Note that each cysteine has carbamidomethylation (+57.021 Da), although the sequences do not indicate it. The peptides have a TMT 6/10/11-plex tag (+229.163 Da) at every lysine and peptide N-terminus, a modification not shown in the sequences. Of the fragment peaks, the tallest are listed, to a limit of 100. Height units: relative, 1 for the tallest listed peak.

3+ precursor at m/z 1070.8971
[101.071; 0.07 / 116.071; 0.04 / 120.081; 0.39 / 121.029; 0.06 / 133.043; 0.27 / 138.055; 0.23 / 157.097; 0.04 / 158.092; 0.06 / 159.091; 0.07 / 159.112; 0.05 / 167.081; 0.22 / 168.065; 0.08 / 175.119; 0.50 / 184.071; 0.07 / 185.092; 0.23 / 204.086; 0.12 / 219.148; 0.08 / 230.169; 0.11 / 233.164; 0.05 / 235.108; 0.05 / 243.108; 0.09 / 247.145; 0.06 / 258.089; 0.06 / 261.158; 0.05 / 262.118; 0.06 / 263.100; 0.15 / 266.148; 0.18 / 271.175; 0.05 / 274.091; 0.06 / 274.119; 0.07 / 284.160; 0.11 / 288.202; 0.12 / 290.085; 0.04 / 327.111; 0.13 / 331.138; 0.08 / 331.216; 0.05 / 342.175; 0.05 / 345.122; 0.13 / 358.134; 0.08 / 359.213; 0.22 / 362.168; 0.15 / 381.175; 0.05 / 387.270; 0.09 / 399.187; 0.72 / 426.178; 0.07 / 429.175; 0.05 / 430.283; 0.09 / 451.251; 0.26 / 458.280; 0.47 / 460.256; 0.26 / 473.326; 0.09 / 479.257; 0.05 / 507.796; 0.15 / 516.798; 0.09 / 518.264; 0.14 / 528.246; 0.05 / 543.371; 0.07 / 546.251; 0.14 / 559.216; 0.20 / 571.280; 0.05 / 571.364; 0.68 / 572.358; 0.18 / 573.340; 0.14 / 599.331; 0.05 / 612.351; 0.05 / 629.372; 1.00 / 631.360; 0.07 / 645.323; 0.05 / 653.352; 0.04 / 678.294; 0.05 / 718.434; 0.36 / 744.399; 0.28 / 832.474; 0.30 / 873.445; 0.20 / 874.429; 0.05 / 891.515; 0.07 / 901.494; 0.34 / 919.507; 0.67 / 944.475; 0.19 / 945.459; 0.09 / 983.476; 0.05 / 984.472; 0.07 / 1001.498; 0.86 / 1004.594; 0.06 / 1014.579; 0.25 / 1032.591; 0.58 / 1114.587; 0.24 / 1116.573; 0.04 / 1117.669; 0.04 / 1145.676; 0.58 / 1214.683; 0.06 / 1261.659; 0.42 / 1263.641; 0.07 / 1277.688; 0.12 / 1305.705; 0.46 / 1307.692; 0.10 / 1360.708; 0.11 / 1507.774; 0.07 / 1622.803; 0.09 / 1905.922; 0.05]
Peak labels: y1 +R = 175.119; y2 +L = 288.202; y3 +V = 387.270; y6 +GGQ = 629.372; y7 +D = 744.399; y8 +E = 873.445; y9 +A = 944.475; y10 +G = 1001.498; y11 +L = 1114.587; y12 +F = 1261.659; y13 +V = 1360.708; y14 +F = 1507.774; y15 +D = 1622.803; b1 +E = 359.213; b2 +V = 458.280; b3 +I = 571.364; b4 +F = 718.434; b5 +N = 832.474; b6 +S = 919.507; b7 +L = 1032.591; b8 +L = 1145.676; b9 +C = 1305.705; y1-17 = 158.092; y2-17 = 271.175; y6-17 = 612.351; y10-17 = 984.472; b6-18 = 901.494; b7-18 = 1014.579; a1 = 331.216; a2 = 430.283; a3 = 543.371; a6 = 891.515; a7 = 1004.594; PS-28 internal = 157.097; PS-18 internal = 167.081; PS internal = 185.092; FV-28 internal = 219.148; IF-28 internal = 233.164; DF-28 internal = 235.108; GGQ internal = 243.108; FV internal = 247.145; CP internal = 258.089; IF internal = 261.158; FN internal = 262.118; DF internal = 263.100; PSV-18 internal = 266.148; LC internal = 274.119; PSV internal = 284.160; CPS-18 internal = 327.111; GGQV internal = 342.175; CPS internal = 345.122; DGGQ internal = 358.134; VDF internal = 362.168; PSVD internal = 399.187; PSVDF internal = 546.251; PSVDFV internal = 645.323; immonium Q = 101.071; immonium F = 120.081; immonium C(cam) = 133.043; cleaved tag = 230.169
ID: EVIFNSLLCPSVDFVFLGAEDGGQVLR (99%)
PTMs: only the fixed ones | Elemental formula: C143[13C]4H229N34[15N]O43S | Explained intensity: 79% | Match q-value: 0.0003 | Precursor neutral mass: 3209.669 Da | Order taken from the database: P10-V12, G22-Q24

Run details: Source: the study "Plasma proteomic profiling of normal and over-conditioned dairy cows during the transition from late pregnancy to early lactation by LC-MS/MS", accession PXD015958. The biological material was derived from Bos taurus. Experimental condition: strain: Holstein; material: blood plasma. Digestion protease: trypsin. Instrument | Q Exactive Plus.